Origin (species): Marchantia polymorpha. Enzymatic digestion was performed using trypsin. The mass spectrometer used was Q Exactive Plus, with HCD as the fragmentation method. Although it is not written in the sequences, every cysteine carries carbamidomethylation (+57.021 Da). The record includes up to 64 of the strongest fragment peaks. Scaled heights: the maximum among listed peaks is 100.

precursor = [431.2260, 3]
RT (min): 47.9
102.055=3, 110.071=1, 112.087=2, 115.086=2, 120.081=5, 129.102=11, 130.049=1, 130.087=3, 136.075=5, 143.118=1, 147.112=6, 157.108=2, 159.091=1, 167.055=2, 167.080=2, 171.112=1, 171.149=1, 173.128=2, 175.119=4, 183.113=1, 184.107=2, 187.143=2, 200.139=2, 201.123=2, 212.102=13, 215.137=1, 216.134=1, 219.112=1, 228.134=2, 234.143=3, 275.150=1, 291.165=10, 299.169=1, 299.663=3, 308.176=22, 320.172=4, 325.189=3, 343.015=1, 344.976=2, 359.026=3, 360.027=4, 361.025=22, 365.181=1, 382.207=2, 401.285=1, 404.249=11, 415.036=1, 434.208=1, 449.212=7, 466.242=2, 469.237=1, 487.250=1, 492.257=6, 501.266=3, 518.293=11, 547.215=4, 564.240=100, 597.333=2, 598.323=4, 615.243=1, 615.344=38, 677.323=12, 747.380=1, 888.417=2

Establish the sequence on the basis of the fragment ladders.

The precursor ion at m/z 431.2260 carries charge 3+, so its neutral mass is 1290.656 Da.

The y ladder begins at 19.018 (water plus a proton) and is read from the C-terminus:
y1 147.112: +128.094 = K
y2 234.143: +87.031 = S
y3 291.165: +57.022 = G
y4 404.249: +113.084 = L/I
y5 518.293: +114.044 = N
y6 615.344: +97.051 = P
Gap from the last y ion to MH+: 676.32 = a gap, not read here

b fragments, read from the N-terminus, starting with one proton (1.007):
b2 320.172: +319.165 = tentatively R + Y, order unknown
b3 449.212: +129.040 = E
b4 564.240: +115.028 = D
b5 677.323: +113.083 = L/I
b7 888.417: +211.094 = tentatively N + P, order unknown

These singly charged ions give only part of the sequence: [319.165 Da]EDLPNLGSK. Leu and Ile weigh the same, so both are written L.

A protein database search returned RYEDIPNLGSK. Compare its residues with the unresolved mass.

Gap 319.165 -> RY (319.164)
Whole peptide: calculated 1290.657 Da, measured 1290.656.

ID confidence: 99%
Annotation: 564.240 [b(4)+], 615.344 [y(6)+], 308.176 [y(6)++], 212.102 [internal PN], 677.323 [b(5)+], 129.102 [y(1)-H2O+], 518.293 [y(5)+], 404.249 [y(4)+], 291.165 [y(3)+], 449.212 [b(3)+], 147.112 [y(1)+], 136.075 [immonium Y], 547.215 [b(4)-NH3+], 320.172 [b(2)+], 598.323 [y(6)-NH3+], 299.663 [y(6)-NH3++], 130.087 [y(1)-NH3+], 234.143 [y(2)+], 102.055 [immonium E], 200.139 [internal NL-CO], 382.207 [internal PNLG], 184.107 [internal PN-CO], 597.333 [y(6)-H2O+], 888.417 [b(7)+], 112.087 [immonium R-NH3], 228.134 [internal NL], 143.118 [internal LG-CO], 216.134 [y(2)-H2O+], 171.112 [internal LG], 469.237 [internal PNLGS], 299.169 [y(6)-H2O++]